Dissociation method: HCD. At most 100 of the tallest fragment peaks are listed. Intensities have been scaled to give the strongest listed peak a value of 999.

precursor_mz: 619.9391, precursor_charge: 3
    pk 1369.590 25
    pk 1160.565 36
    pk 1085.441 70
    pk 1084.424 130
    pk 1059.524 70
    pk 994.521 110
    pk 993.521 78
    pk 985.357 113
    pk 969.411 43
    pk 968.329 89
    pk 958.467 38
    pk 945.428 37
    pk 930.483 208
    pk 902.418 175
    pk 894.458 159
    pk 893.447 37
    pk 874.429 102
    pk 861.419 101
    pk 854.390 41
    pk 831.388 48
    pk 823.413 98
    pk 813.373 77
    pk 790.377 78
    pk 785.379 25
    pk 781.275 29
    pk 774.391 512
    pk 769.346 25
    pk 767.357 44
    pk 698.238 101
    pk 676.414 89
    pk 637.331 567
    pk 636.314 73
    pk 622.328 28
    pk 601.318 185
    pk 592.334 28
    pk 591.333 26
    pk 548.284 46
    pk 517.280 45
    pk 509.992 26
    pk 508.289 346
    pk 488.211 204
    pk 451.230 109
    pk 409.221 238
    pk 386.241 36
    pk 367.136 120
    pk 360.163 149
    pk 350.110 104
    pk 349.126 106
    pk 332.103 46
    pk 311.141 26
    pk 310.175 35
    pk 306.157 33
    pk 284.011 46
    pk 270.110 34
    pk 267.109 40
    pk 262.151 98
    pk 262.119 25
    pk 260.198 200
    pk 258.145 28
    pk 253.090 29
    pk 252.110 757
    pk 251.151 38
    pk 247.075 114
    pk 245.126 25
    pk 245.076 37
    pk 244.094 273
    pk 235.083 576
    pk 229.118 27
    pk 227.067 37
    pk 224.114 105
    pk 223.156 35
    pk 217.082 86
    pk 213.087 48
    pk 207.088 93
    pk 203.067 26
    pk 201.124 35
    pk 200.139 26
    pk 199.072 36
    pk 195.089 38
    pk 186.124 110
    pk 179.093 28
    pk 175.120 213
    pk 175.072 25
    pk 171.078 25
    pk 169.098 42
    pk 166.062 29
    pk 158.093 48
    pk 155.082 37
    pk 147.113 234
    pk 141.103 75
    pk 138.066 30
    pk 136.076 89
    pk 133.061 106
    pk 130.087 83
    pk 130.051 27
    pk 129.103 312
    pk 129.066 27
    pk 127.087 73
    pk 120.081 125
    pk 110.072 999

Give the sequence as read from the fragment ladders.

The precursor ion (m/z 619.9391, charge 3+) has a neutral mass of 1856.795 Da.

y ladder (C-terminus first), start = water + proton (19.018):
y1 175.120: +156.102 = R
y2 262.151: +87.031 = S
y3 409.221: +147.070 = F
y4 508.289: +99.068 = V
y5 637.331: +129.042 = E
y6 774.391: +137.060 = H
y(n) 930.483: +156.092 = a gap consistent with R, or G + V
y(n) 1059.524: +129.041 = E
y(n) 1160.565: +101.041 = T
Subtract the last y ion from the whole peptide (MH+): 697.24 = residues left unassigned

b series from the N-terminal end, starting value H+ (1.007):
b2 252.110: +251.103 = a gap consistent with H + N
b3 367.136: +115.026 = D
b(n) 698.238: +331.102 = residues left unassigned
b(n) 985.357: +287.119 = a gap consistent with T + W
b(n) 1084.424: +99.067 = V

From b 985.357, y 930.483 and the neutral mass: 57.03 = G

Together the steps give [gap 251.103]D[gap 331.102]TEGVHEVFSR, with each open stretch written as its mass.

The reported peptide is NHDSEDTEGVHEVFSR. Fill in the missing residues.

Gap 251.103 -> NH (251.102)
Gap 331.102 -> SED (331.102)
Whole peptide: calculated 1856.793 Da, measured 1856.795.

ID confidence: secure
Ion assignments:
mz,ion
110.072,immonium H
120.081,immonium F
158.093,y1-NH3+
175.072,int. DS-CO
175.120,y1+
199.072,int. SE-H2O
201.124,int. EV-CO
203.067,int. DS
217.082,int. SE
224.114,a2+
227.067,int. ED-H2O
229.118,int. EV
235.083,b2-NH3+
245.076,int. ED
245.126,y2-NH3+
252.110,b2+
262.151,y2+
267.109,int. HE
349.126,b3-H2O+
350.110,b3-NH3+
367.136,b3+
409.221,y3+
508.289,y4+
637.331,y5+
698.238,b6+
774.391,y6+
781.275,b7-H2O+
930.483,y8+
968.329,b9-NH3+
985.357,b9+
1059.524,y9+
1084.424,b10+
1160.565,y10+